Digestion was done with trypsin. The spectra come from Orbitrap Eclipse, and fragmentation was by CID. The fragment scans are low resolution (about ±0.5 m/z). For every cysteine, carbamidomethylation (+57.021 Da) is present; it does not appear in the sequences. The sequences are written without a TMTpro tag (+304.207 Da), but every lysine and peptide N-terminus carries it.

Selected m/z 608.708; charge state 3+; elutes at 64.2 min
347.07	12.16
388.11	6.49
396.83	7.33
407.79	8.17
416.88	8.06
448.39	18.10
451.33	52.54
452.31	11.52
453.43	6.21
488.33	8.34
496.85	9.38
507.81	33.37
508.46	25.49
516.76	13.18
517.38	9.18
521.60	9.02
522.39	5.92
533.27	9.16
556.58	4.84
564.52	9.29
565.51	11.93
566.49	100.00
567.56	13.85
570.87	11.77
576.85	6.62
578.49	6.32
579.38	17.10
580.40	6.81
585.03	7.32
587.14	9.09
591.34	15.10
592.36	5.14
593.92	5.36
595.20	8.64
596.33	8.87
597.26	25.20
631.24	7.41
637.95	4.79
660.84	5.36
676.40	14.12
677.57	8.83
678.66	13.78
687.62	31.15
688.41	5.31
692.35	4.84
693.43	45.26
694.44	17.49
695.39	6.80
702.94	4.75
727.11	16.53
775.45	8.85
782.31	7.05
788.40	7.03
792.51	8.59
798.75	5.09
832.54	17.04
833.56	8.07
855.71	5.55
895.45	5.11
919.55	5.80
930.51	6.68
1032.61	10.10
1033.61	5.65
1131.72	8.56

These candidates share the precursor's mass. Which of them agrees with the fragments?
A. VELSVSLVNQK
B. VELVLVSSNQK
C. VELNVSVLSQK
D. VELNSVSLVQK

Answer: A, VELSVSLVNQK. Matches among the b and y ions: 13 for A, 6 for B, 3 for C and 5 for D.

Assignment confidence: very strong
Annotated peaks: y1 451.33 | y2 579.38 | y3 693.43 | y4 792.51 | y4^2+ 396.83 | y6^2+ 496.85 | b2 533.27 | b5 832.54 | b5^2+ 416.88 | b6 919.55 | b7 1032.61 | b7^2+ 516.76 | b8 1131.72 | b8^2+ 566.49 | b10^2+ 687.62 | y3-NH3 676.40 | y4-NH3 775.45 | b5-H2O^2+ 407.79 | b7-H2O^2+ 507.81 | y1 isotope 452.31 | y2 isotope 580.40 | y3 isotope 694.44 | b5 isotope 833.56 | b7 isotope 1033.61